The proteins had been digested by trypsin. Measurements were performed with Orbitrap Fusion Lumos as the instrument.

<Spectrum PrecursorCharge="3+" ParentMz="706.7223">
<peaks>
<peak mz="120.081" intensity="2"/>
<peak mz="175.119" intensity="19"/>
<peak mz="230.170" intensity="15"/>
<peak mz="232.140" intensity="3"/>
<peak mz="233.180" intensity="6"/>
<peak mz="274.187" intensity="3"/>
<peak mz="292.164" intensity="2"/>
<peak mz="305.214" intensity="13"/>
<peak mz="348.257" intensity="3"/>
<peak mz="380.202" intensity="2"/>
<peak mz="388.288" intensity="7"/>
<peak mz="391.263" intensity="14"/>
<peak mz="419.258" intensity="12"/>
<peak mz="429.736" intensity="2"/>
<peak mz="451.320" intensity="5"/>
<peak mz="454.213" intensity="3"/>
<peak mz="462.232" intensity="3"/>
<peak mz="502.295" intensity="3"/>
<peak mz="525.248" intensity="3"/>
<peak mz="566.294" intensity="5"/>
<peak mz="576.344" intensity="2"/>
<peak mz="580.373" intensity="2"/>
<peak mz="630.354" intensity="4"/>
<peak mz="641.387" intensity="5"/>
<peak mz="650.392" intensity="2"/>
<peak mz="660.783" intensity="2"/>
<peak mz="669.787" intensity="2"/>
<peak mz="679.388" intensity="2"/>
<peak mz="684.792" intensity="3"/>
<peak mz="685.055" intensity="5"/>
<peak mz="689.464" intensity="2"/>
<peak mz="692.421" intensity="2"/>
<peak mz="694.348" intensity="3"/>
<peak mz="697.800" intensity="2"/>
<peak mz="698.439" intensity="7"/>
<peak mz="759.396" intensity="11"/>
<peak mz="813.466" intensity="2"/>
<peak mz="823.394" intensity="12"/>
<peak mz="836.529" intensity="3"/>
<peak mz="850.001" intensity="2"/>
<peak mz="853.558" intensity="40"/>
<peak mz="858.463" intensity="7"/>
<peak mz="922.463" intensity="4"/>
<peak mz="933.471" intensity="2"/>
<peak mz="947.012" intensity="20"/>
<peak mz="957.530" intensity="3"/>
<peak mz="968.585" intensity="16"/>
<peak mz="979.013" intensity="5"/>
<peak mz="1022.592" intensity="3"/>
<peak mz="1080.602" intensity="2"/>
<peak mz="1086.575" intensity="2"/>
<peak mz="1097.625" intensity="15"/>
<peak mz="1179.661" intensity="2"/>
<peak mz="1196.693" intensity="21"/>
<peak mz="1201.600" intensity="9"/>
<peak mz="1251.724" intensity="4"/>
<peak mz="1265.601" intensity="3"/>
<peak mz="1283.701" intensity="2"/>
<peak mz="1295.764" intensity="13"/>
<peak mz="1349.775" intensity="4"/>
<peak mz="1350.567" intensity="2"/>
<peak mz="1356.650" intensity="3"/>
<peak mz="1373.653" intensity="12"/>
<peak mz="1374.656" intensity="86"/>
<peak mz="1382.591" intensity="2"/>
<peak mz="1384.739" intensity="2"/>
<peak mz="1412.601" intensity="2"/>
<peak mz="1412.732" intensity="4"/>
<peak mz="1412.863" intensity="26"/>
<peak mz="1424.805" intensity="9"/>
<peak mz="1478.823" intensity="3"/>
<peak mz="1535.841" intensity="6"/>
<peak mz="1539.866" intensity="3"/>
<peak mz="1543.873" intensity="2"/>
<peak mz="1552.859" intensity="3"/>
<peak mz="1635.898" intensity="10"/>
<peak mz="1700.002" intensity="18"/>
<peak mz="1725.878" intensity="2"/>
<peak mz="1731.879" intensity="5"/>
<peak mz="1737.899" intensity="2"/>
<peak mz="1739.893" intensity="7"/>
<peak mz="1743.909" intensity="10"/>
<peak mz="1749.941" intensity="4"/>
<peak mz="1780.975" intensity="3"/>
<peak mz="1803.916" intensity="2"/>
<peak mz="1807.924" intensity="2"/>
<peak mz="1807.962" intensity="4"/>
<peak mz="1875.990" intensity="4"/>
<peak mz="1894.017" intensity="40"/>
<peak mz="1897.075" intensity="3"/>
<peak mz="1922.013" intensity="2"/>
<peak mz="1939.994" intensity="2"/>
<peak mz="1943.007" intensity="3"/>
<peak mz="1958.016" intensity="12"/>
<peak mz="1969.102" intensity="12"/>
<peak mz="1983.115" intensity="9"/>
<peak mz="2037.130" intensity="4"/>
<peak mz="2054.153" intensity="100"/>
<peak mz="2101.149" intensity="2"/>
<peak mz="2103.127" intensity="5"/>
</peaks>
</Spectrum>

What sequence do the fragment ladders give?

The precursor is at m/z 706.7223, its charge is 3+, and its neutral mass is 2117.145 Da.

Start at 19.018 (water plus a proton) and follow the y series from the C-terminus:
y1 175.119: +156.101 = R
y2 274.187: +99.068 = V
y4 853.558: +579.371 = a gap consistent with F + K(+304.21)
y5 968.585: +115.027 = D
y6 1097.625: +129.040 = E
y7 1196.693: +99.068 = V
y8 1295.764: +99.071 = V
y9 1424.805: +129.041 = E
y10 1552.859: +128.054 = Q
Spacing between the final y ion and MH+: 565.29 = a gap consistent with M(+15.99) + N, after taking off the terminal +304.21

b series, reading in from the N-terminus, initial value a proton (1.007):
b1 419.258: +418.251 = N with the terminal +304.21
b2 566.294: +147.036 = M(+15.99)
b3 694.348: +128.054 = Q
b4 823.394: +129.046 = E
b5 922.463: +99.069 = V
b? 1265.601: +343.138 = an unassigned stretch

These steps get as far as (tmtpro)-NM(ox)QEVVED[579.371 Da]VR, leaving the gaps open.

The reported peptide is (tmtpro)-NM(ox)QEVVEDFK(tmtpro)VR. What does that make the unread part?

579.371 = FK(tmtpro) (calculated 579.371)
The whole peptide comes to 2117.144 Da, against 2117.145 measured.

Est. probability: 99%
Ions assigned: imm(F) (120.081) | y1 (175.119) | y2 (274.187) | whole tag (305.214) | a1 (391.263) | b1 (419.258) | b2-CH4SO (502.295) | b2 (566.294) | b3-CH4SO (630.354) | y3-NH3 (689.464) | b3 (694.348) | b4-CH4SO (759.396) | b4 (823.394) | y4-NH3 (836.529) | y4 (853.558) | b5-CH4SO (858.463) | b5 (922.463) | b6-CH4SO (957.530) | y5 (968.585) | y6-NH3 (1080.602) | b7-CH4SO (1086.575) | y6 (1097.625) | y7-NH3 (1179.661) | y7 (1196.693) | b8-CH4SO (1201.600) | b8 (1265.601) | y8 (1295.764) | y9 (1424.805) | y10-NH3 (1535.841) | y10 (1552.859) | y11-CH4SO (1635.898) | b10-CH4SO (1780.975)